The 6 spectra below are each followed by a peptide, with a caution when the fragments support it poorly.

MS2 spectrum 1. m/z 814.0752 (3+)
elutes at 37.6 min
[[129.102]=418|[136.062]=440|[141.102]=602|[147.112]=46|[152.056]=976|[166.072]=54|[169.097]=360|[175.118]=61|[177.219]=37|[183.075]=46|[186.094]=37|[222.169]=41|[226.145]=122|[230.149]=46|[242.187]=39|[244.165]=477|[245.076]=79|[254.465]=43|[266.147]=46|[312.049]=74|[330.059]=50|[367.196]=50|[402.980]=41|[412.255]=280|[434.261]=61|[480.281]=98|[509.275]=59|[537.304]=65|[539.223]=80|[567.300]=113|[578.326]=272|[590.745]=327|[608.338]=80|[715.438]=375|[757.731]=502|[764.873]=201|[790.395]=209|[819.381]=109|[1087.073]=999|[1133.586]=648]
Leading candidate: APPTLQAETATKPQATSAPS[Phospho]PAPK (0.60); APPTLQAETATKPQATS[Phospho]APSPAPK (0.15); APPTLQAETATKPQAT[Phospho]SAPSPAPK (0.10)
Localization is not certain.
Peaks accounted for, assuming the first: 129.102 [y(1)-H2O+]; 141.102 [a(2)+]; 147.112 [y(1)+]; 169.097 [b(2)+]; 244.165 [y(2)+]; 266.147 [b(3)+]; 367.196 [b(4)+]; 412.255 [y(4)+]; 480.281 [b(5)+]; 537.304 [internal-PPTLQ]; 567.300 [y(12)-H3PO4++]; 578.326 [y(6)-H3PO4+]; 608.338 [b(6)+]; 790.395 [y(23)+++]; 1133.586 [y(12)-H3PO4+]

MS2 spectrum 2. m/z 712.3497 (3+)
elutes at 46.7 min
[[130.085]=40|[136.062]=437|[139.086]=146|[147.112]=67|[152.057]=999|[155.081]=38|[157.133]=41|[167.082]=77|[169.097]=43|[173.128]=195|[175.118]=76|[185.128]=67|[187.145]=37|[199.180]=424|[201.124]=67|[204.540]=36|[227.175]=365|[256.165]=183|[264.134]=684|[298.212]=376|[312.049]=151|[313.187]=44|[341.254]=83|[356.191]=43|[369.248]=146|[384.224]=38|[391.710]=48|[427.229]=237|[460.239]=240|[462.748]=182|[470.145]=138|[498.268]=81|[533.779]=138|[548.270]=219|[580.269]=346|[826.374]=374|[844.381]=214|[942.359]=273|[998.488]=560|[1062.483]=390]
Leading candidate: LAQQQAAAAAAAAAAAS[Phospho]QQGSAK (0.40); LAQQQAAAAAAAAAAASQQGS[Phospho]AK (0.20)
Localization is not certain.
Peaks accounted for, assuming the first: 130.085 [y(1)-NH3+]; 147.112 [y(1)+]; 157.133 [a(2)+]; 185.128 [b(2)+]; 201.124 [y(2)-NH3+]; 313.187 [b(3)+]

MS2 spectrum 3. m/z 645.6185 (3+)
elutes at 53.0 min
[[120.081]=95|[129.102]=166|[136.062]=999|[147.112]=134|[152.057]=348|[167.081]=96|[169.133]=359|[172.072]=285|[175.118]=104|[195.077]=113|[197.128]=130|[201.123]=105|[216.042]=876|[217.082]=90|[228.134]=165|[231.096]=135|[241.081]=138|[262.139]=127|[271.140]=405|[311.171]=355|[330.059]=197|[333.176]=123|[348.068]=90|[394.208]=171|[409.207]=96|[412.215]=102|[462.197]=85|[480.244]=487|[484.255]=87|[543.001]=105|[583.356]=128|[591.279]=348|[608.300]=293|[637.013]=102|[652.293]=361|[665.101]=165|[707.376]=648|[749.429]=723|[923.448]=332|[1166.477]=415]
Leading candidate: EEPVNTVY[Phospho]SEVQFADK (0.98)
Calculated monoisotopic mass: 1933.8347 Da; Precursor mass error: -0.5 ppm; Matched intensity: 51%; Bond coverage: 8 of 15; Residues the ladder does not order: E1-V7, S9-E10
Peaks accounted for: 120.081 [imm. F]; 129.102 [y(1)-H2O+]; 147.112 [y(1)+]; 216.042 [imm. Y(ph)]; 231.096 [a(2)+]; 241.081 [b(2)-H2O+]; 262.139 [y(2)+]; 311.171 [internal-PVN]; 333.176 [y(3)+]; 412.215 [internal-PVNT]; 462.197 [internal-QFAD]; 480.244 [y(4)+]; 591.279 [y(5)-NH3+]; 608.300 [y(5)+]; 652.293 [b(6)-H2O+]; 707.376 [y(6)+]; 923.448 [y(8)+]; 1166.477 [y(9)+]

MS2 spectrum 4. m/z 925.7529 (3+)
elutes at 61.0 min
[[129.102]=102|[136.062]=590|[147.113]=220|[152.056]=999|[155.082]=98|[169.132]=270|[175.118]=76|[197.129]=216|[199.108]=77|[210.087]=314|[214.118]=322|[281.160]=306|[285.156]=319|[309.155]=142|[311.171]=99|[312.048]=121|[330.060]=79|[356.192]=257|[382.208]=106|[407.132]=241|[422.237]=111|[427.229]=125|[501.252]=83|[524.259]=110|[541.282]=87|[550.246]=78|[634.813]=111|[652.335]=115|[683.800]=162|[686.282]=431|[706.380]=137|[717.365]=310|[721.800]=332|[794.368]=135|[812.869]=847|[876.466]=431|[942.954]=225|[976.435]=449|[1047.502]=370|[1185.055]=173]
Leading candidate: AAAAAAAATMALAAPSS[Phospho]PTPES[Phospho]PTM[Oxidation]LTK (0.55); AAAAAAAATMALAAPSSPT[Phospho]PES[Phospho]PTM[Oxidation]LTK (0.25)
Localization is not certain.
Peaks accounted for, assuming the first: 129.102 [y(1)-H2O+]; 147.113 [y(1)+]; 214.118 [b(3)+]; 285.156 [b(4)+]; 356.192 [b(5)+]; 427.229 [b(6)+]; 501.252 [y(9)-H3PO4++]; 652.335 [b(9)-H2O+]; 683.800 [y(12)-H3PO4++]; 706.380 [y(6)+]

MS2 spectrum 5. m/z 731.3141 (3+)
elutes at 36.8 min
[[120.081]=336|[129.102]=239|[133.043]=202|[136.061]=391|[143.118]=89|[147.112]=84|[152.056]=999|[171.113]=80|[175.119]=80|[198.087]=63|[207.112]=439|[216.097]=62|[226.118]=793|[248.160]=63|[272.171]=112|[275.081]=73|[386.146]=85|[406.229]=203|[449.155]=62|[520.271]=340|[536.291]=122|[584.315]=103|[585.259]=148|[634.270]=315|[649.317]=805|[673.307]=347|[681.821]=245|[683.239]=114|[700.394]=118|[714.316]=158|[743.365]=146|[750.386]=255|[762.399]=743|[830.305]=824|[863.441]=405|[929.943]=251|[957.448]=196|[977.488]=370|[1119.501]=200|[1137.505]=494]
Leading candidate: KS[Phospho]GSQDFPQC[Carbamidomethyl]NTIENTGTK (0.55); KSGS[Phospho]QDFPQC[Carbamidomethyl]NTIENTGTK (0.45)
Localization is not certain.
Peaks accounted for, assuming the first: 120.081 [imm. F]; 129.102 [y(1)-H2O+]; 133.043 [imm. C(cam)]; 147.112 [y(1)+]; 198.087 [internal-SQ-H2O]; 216.097 [internal-SQ]; 226.118 [internal-PQ]; 248.160 [y(2)+]; 275.081 [internal-C[Carbamidomethyl]N]; 386.146 [internal-PQC[Carbamidomethyl]]; 406.229 [y(4)+]; 520.271 [y(5)+]; 585.259 [b(6)-H3PO4+]; 649.317 [y(6)+]; 673.307 [y(12)-NH3++]; 681.821 [y(12)++]; 683.239 [b(6)+]; 762.399 [y(7)+]; 830.305 [b(7)+]; 863.441 [y(8)+]; 957.448 [b(9)-H3PO4+]; 977.488 [y(9)+]; 1119.501 [y(10)-H2O+]; 1137.505 [y(10)+]

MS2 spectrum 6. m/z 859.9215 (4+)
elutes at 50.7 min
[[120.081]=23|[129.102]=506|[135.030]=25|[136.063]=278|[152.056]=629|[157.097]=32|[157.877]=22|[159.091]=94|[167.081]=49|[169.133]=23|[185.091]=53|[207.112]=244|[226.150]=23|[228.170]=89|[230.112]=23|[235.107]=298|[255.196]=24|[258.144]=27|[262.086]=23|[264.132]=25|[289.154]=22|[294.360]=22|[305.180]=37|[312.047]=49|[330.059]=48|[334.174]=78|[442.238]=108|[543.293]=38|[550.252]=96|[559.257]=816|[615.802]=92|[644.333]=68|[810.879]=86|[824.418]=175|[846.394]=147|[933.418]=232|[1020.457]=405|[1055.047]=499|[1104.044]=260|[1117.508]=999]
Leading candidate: SFVKPPSLANLDKVNSNS[Phospho]LDLPSSSDTTHASK (0.35); SFVKPPSLANLDKVNS[Phospho]NSLDLPSSSDTTHASK (0.30); SFVKPPS[Phospho]LANLDKVNSNSLDLPSSSDTTHASK (0.25)
Localization is not certain.
Peaks accounted for, assuming the first: 120.081 [imm. F]; 129.102 [y(1)-H2O+]; 157.097 [internal-PS-CO]; 167.081 [internal-PS-H2O]; 185.091 [internal-PS]; 207.112 [a(2)+]; 228.170 [internal-VK]; 235.107 [b(2)+]; 305.180 [y(3)+]; 334.174 [b(3)+]; 442.238 [y(4)+]; 543.293 [y(5)+]; 550.252 [y(11)-H2O++]; 559.257 [y(11)++]; 615.802 [y(12)++]; 644.333 [y(6)+]; 846.394 [y(8)+]; 933.418 [y(9)+]; 1020.457 [y(10)+]; 1055.047 [b(20)-H3PO4++]; 1104.044 [b(20)++]; 1117.508 [y(11)+]

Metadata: Origin (species): Homo sapiens. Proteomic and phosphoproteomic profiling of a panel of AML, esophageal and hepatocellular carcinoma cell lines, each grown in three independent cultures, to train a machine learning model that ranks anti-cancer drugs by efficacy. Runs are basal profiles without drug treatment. Cleavage enzyme: trypsin. Data acquired on Q Exactive Plus.